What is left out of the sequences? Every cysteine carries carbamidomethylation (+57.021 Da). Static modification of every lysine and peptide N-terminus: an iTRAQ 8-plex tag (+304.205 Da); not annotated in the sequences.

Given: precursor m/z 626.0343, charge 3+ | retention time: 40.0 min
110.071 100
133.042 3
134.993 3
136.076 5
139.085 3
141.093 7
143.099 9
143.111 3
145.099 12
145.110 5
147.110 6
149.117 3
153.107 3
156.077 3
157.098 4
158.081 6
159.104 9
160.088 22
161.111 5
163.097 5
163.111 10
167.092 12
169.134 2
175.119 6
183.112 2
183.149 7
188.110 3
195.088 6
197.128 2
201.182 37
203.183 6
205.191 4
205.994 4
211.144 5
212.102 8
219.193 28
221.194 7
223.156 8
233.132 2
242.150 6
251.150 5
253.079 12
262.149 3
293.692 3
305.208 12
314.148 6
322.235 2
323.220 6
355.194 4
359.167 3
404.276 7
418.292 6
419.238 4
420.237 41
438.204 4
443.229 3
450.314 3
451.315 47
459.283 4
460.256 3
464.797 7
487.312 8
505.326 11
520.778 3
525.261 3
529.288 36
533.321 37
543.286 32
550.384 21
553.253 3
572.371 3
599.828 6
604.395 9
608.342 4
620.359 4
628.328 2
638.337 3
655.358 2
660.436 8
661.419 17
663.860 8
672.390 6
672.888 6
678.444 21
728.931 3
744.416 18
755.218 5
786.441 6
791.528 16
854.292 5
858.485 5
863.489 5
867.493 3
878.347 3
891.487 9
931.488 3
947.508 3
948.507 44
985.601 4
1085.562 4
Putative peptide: DLPNFGHIQVK (almost certain, 99%)
Mods: only the fixed ones
Calculated monoisotopic mass: 1875.0828 Da
Precursor mass error: -0.9 ppm
Intensity explained: 56%
Cleavages seen: 9 of 10
Precursor neutral mass: 1875.081 Da
Fragment assignments: imm. H = 110.071 | int. GH-CO = 167.092 | int. LP-CO = 183.149 | int. GH = 195.088 | int. LP = 211.144 | int. PN = 212.102 | int. HI-CO = 223.156 | int. IQ = 242.150 | int. HI = 251.150 | b1 = 420.237 | y1 = 451.315 | y5²⁺ = 464.797 | a2 = 505.326 | b2 = 533.321 | b7²⁺ = 543.286 | y2 = 550.384 | int. PNFGH = 553.253 | b8²⁺ = 599.828 | p-NH3³⁺ = 620.359 | y3-H2O = 660.436 | y3-NH3 = 661.419 | b9²⁺ = 663.860 | y9²⁺ = 672.390 | y9²⁺ M+1 = 672.888 | y3 = 678.444 | y10²⁺ = 728.931 | b4 = 744.416 | y4 = 791.528 | a5 = 863.489 | b5 = 891.487 | b6-NH3 = 931.488 | b6 = 948.507 | y6 = 985.601 | b7 = 1085.562

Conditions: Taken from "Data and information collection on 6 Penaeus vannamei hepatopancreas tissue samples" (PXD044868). Species: Penaeus vannamei. Sample details: material: hepatopancreas; treatment: white spot syndrome virus infection; time: 12 h post infection. Digestion: trypsin. Spectra from Q Exactive HF.